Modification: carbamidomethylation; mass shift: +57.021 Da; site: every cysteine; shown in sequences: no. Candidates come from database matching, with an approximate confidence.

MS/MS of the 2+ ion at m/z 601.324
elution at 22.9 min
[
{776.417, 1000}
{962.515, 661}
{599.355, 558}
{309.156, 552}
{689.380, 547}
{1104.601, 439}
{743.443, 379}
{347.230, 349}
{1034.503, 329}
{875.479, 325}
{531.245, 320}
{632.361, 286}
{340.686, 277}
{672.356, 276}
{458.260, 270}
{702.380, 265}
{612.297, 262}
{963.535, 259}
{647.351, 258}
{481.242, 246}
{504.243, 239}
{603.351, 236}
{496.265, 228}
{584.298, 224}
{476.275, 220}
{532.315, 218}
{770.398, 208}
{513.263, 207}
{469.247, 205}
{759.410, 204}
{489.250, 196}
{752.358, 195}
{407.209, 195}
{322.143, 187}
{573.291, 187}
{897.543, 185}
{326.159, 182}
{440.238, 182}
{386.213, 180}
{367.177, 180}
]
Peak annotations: 347.230 = y3 +TVK, 476.275 = y4 +E, 632.361 = y6 +GV, 689.380 = y7 +G, 776.417 = y8 +S, 875.479 = y9 +V, 962.515 = y10 +S, 1104.601 = y12 +AA, 513.263 = b6, 458.260 = y4-H2O, 672.356 = y7-NH3, 309.156 = b4-H2O
Shortlist:
1. PAASVSGGVETVK: 99%
Mods: none
Chemical formula: C51H88N14O19
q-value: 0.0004

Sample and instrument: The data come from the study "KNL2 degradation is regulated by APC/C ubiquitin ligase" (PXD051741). organism=Arabidopsis thaliana. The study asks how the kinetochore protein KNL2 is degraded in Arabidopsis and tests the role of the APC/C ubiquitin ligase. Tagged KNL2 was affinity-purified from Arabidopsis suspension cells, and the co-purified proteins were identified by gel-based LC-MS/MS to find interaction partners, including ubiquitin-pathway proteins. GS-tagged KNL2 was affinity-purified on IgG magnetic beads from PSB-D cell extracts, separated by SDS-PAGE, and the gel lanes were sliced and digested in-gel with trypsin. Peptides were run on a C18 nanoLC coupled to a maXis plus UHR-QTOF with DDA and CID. Recorded for this sample: extract: IgG bead affinity purification, in-gel tryptic digest. enzyme=trypsin. The instrument in this experiment was maXis.